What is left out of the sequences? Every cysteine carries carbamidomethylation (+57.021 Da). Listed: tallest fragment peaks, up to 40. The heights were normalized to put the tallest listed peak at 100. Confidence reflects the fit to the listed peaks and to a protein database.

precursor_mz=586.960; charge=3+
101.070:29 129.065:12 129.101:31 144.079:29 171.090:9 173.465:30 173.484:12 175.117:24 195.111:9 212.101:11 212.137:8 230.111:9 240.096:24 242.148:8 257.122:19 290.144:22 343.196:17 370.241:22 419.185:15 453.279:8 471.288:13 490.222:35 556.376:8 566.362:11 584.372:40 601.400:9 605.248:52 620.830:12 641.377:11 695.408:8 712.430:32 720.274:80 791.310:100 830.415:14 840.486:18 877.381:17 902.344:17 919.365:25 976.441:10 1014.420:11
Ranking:
1. KIQTLQQQADDAEDR	high, 99%
Molecular formula: C71H119N23O29 | Monoisotopic mass: 1757.8544 Da | Bonds covered: 12 of 14 | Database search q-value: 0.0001 | Precursor neutral mass: 1757.858 Da | Stretches of unproven order: K1-Q3
Peak annotations: 175.117 [y1]; 290.144 [y2]; 419.185 [y3]; 490.222 [y4]; 605.248 [y5]; 720.274 [y6]; 791.310 [y7]; 919.365 [y8]; 370.241 [b3]; 471.288 [b4]; 584.372 [b5]; 712.430 [b6]; 840.486 [b7]; 902.344 [y8-NH3]; 453.279 [b4-H2O]; 566.362 [b5-H2O]; 695.408 [b6-NH3]; 556.376 [a5]; 212.101 [internal-QT-H2O]; 230.111 [internal-QT]; 242.148 [internal-IQ]; 257.122 [internal-QQ]; 343.196 [internal-IQT]; 101.070 [Imm-Q]

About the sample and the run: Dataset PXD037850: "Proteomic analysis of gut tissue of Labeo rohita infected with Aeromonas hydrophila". Taxon: Labeo rohita. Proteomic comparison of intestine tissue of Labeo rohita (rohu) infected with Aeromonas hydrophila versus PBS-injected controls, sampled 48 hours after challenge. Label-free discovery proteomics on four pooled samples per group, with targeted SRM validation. Sample details: material: intestine tissue; treatment: vehicle (PBS injection); time: 48 hours post infection. Digestion: trypsin. Data were collected with HCD fragmentation on Orbitrap Fusion.